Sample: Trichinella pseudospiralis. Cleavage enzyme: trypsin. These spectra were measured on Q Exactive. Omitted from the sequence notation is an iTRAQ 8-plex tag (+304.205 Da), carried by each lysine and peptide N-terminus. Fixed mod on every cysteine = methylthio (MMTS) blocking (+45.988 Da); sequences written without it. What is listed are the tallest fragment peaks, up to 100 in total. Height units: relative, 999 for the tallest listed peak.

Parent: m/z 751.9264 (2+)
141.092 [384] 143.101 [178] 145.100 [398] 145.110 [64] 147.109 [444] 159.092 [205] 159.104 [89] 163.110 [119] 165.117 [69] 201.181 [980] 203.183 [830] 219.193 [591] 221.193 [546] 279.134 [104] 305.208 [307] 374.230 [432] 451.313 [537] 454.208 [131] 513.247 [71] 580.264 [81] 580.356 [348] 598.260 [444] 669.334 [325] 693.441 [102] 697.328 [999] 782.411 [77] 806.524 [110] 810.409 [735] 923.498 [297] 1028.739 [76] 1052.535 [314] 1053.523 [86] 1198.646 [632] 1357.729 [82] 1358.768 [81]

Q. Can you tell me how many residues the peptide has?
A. 8 residues long.

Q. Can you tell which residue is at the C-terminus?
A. Lysine, written K.

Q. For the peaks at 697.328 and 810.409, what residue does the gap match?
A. A difference of 113.081 is observed; it matches leucine or isoleucine (L/I), residue mass 113.084.

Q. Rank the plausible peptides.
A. CSGVLIEK (prob. 99%)

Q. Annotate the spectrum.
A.
  451.31 y1
  454.21 b1
  513.25 a2
  580.36 y2
  598.26 b3
  669.33 a4
  693.44 y3
  697.33 b4
  782.41 a5
  806.52 y4
  810.41 b5
  923.50 b6
  1052.54 b7

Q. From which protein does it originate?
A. Uncharacterized protein (T4D_13647, A0A0V1G470), residues 57 to 64.

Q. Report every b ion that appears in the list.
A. b1, b3, b4, b5, b6 and b7.

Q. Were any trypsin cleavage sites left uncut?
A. No site was missed.